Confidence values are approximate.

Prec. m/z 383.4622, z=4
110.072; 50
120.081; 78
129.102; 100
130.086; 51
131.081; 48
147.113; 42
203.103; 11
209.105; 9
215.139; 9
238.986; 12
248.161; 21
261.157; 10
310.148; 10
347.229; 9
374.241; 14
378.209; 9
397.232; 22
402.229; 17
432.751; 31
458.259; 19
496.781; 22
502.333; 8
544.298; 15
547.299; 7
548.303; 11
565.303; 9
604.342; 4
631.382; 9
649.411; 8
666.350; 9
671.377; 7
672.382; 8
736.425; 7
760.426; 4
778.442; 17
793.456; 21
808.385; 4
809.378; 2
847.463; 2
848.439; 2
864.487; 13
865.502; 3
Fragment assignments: 110.072 Imm-H, 120.081 Imm-F, 129.102 y1-H2O, 130.086 y1-NH3, 147.113 y1, 203.103 int TT, 209.105 int AH, 215.139 int TI, 248.161 y2, 310.148 int TAH, 402.229 y4, 458.259 y8²⁺, 544.298 y10²⁺, 565.303 b10²⁺, 631.382 y6, 760.426 y7-H2O, 778.442 y7
Likeliest peptide: QTTITAHFTKGPTK (secure, 99%)
PTMs: none | Share of listed intensity explained: 62% | Bond coverage: 7 of 13 | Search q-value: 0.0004 | Neutral mass: 1529.820 Da | Residues whose order the peaks leave open: Q1-I4, T5-A6, T9-K10, G11-P12

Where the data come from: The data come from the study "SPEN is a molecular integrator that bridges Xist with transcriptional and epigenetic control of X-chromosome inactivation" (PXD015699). Organism: Mus musculus. Experimental condition: material: nuclear extract; extract: GFP-trap immunoprecipitate. Digestion: trypsin. Instrument: Q Exactive HF-X (fragmentation by HCD).